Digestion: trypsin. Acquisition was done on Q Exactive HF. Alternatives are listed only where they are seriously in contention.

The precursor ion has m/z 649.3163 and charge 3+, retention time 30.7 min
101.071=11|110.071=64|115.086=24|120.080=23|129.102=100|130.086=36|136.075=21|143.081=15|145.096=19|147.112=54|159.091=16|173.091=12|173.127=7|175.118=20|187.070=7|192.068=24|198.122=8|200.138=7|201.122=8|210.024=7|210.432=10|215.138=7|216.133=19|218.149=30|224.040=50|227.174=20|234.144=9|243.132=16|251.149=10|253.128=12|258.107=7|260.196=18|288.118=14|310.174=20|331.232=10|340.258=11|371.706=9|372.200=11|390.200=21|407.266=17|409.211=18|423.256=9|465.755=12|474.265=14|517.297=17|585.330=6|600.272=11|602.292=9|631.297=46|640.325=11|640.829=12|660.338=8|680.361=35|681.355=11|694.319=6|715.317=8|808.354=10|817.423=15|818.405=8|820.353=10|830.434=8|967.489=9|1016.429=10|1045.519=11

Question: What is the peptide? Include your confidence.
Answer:
#1 AASKENNWDLHYGEIAK - 0.99

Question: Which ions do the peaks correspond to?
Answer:
* 129.102 = y1-H2O
* 110.071 = imm(H)
* 147.112 = y1
* 130.086 = y1-NH3
* 680.361 = y6
* 218.149 = y2
* 115.086 = a2
* 136.075 = imm(Y)
* 409.211 = y7++
* 517.297 = y5
* 159.091 = imm(W)
* 143.081 = b2
* 817.423 = y7
* 465.755 = y8++
* 1045.519 = y9
* 331.232 = y3
* 808.354 = b14++
* 1016.429 = b9
* 201.122 = y2-NH3
* 715.317 = b12++
* 200.138 = y2-H2O

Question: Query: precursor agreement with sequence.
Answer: Against the calculated m/z of 649.3183, the error is -3.0 ppm.

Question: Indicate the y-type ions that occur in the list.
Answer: y1, y2, y3, y5, y6, y7, y8 and y9.

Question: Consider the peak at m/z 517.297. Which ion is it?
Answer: m/z 517.297, ion y5, the last 5 residues (GEIAK), charge 1+.